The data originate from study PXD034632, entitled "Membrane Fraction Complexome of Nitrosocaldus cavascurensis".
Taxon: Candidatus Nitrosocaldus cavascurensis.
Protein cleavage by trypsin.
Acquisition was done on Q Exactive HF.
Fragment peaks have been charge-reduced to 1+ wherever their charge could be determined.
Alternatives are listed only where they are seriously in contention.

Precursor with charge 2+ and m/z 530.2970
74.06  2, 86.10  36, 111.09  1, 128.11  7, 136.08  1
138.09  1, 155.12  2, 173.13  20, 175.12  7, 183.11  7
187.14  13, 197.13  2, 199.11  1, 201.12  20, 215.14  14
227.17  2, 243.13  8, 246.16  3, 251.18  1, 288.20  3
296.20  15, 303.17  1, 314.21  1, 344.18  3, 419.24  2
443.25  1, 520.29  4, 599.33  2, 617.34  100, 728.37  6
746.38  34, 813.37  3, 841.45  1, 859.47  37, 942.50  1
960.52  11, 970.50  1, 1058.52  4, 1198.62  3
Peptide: VTIEPTMLR
Confidence: secure
Theoretical neutral mass: 1058.5794 Da
Mass error: +0.0 ppm
Intensity explained: 91%
Bonds covered: 8 of 8
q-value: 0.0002
Source protein: Putative subtilase family protein (NCAV_0189, A0A2K5AP55)
Location: 929-937
Precursor neutral mass: 1058.579 Da
Assigned peaks:
m/z 74.06: imm. T
m/z 86.10: imm. L/I
m/z 173.13: a2
m/z 175.12: y1
m/z 183.11: b2-H2O
m/z 187.14: internal TI-CO
m/z 197.13: internal TI-H2O
m/z 199.11: internal PT
m/z 201.12: b2
m/z 215.14: internal TI
m/z 243.13: internal IE
m/z 288.20: y2
m/z 296.20: b3-H2O
m/z 314.21: b3
m/z 344.18: internal TIE
m/z 419.24: y3
m/z 443.25: b4
m/z 520.29: y4
m/z 599.33: y5-H2O
m/z 617.34: y5
m/z 728.37: y6-H2O
m/z 746.38: y6
m/z 859.47: y7
m/z 942.50: y8-H2O
m/z 960.52: y8